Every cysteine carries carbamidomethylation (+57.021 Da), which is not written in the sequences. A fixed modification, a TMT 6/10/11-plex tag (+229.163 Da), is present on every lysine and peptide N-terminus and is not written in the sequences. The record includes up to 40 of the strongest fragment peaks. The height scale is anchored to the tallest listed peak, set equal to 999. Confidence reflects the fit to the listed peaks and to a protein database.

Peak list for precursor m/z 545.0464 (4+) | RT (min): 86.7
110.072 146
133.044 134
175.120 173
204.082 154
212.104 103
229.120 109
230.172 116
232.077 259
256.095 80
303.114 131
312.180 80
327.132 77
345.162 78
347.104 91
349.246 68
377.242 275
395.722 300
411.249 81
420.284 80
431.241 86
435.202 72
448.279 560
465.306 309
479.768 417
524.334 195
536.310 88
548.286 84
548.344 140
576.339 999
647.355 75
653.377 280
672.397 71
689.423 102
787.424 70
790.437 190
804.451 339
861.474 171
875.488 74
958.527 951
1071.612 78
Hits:
1. FAQLDACALPAHELVHR - 99%
Modified residues: only the fixed ones | Calculated mass: 2176.1414 Da | Precursor mass error: +6.9 ppm | Matched intensity: 93% | Bonds covered: 15 of 16 | Protein match: Tryptophan synthase alpha chain (trpA, B8FVH7) | Protein positions: 249-265 | Residues the ladder does not order: C7-A8
Identified fragments:
- 175.120: y1
- 312.180: y2
- 411.249: y3
- 524.334: y4
- 653.377: y5
- 790.437: y6
- 395.722: y6²⁺
- 861.474: y7
- 431.241: y7²⁺
- 958.527: y8
- 479.768: y8²⁺
- 1071.612: y9
- 536.310: y9²⁺
- 377.242: b1
- 448.279: b2
- 576.339: b3
- 689.423: b4
- 804.451: b5
- 875.488: b6
- 672.397: b4-NH3
- 787.424: b5-NH3
- 349.246: a1
- 420.284: a2
- 548.344: a3
- 204.082: internal AC-CO
- 229.120: internal LD
- 232.077: internal AC
- 303.114: internal ACA
- 345.162: internal CAL
- 347.104: internal DAC
- 435.202: internal PAHE
- 548.286: internal PAHEL
- 647.355: internal PAHELV
- 110.072: imm. H
- 133.044: imm. C(cam)
- 230.172: tag ion

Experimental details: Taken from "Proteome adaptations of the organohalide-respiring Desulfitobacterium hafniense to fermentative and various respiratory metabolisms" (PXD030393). The sample derives from Desulfitobacterium hafniense DCB-2. Conditions of this sample: strain: DCB-2; material: cells; extract: OFF-Gel peptide fraction; fraction: 08. Protease: trypsin. Recorded with HCD fragmentation (instrument: Orbitrap Fusion Lumos).